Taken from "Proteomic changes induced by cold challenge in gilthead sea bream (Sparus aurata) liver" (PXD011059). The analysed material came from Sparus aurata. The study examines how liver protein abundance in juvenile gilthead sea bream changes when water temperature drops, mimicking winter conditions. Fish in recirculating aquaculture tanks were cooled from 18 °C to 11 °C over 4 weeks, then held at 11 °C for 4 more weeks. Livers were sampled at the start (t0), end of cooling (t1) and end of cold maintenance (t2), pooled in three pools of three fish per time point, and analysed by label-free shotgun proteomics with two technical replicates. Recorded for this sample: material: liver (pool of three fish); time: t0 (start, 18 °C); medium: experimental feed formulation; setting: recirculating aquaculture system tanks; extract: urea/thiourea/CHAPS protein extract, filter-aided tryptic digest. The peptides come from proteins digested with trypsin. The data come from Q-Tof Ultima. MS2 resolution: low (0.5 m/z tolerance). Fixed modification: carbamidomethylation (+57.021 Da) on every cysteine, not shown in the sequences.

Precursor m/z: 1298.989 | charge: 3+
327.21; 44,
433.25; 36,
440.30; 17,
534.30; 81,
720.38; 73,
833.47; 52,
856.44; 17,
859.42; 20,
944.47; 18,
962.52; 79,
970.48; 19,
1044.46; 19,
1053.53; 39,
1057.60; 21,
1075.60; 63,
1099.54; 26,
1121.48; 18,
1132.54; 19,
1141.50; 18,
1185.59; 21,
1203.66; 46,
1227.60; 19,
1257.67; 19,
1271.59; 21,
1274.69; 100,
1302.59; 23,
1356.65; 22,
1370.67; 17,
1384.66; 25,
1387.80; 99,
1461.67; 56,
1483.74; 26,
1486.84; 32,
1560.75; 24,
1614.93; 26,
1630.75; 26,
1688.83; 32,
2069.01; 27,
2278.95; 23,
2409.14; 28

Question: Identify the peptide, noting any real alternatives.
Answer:
1) LVNLGCAMGHPSFVM(ox)SNSFTNQVLAQIELWTNTAK (secure, 99%)

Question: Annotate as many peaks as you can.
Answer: 327.21 b3 | 433.25 y4 | 440.30 b4 | 534.30 y5 | 720.38 y6 | 833.47 y7 | 859.42 b8 | 944.47 y8-18 | 962.52 y8 | 1053.53 b10 | 1057.60 y9-18 | 1075.60 y9 | 1141.50 b21^2+ | 1185.59 y10-18 | 1203.66 y10 | 1257.67 y11-17 | 1274.69 y11 | 1302.59 b24-17^2+ or b24-18^2+ | 1356.65 a13 | 1370.67 y12-17 | 1384.66 b13 | 1387.80 y12 | 1483.74 b14 | 1486.84 y13 | 1614.93 y14 | 1630.75 b15 | 2409.14 b22

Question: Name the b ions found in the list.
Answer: b3, b4, b8, b10, b13, b14, b15, b21 and b22.

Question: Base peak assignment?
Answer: m/z 1274.69: y11, the last 11 residues (AQIELWTNTAK), charge 1+.

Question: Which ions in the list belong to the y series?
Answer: y4, y5, y6, y7, y8, y9, y10, y11, y12, y13 and y14.

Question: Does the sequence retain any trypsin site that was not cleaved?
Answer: No.